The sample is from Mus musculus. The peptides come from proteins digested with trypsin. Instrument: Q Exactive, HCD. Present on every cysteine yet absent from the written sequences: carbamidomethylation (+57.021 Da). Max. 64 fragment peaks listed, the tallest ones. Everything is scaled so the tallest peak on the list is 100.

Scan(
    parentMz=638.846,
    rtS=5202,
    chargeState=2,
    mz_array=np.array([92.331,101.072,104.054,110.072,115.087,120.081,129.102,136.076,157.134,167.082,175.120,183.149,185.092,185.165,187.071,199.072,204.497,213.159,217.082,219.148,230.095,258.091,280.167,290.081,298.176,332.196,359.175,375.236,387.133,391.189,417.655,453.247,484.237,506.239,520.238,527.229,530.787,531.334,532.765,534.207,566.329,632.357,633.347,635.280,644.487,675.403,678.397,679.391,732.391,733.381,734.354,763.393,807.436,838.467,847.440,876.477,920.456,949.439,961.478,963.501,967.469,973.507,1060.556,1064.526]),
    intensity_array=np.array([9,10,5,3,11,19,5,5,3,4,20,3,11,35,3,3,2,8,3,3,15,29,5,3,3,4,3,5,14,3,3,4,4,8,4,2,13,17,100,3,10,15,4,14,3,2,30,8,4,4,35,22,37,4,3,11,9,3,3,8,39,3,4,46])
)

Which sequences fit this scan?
{"IVPCEFGVLSR": 0.99}

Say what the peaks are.
120.081 = immonium F, 175.120 = y1, 185.165 = a2, 213.159 = b2, 230.095 = internal PC-CO, 258.091 = internal PC, 290.081 = internal CE, 375.236 = y3, 387.133 = internal PCE, 484.237 = y8^2+, 531.334 = y5, 532.765 = y9^2+, 534.207 = internal PCEF, 678.397 = y6, 807.436 = y7, 967.469 = y8, 1064.526 = y9
Another precursor seems to contribute: EGMNIVEAMER/2 at m/z 639.80, with 187.071 = b2, 506.239 = y4, 635.280 = y5, 734.354 = y6, 847.440 = y7, 961.478 = y8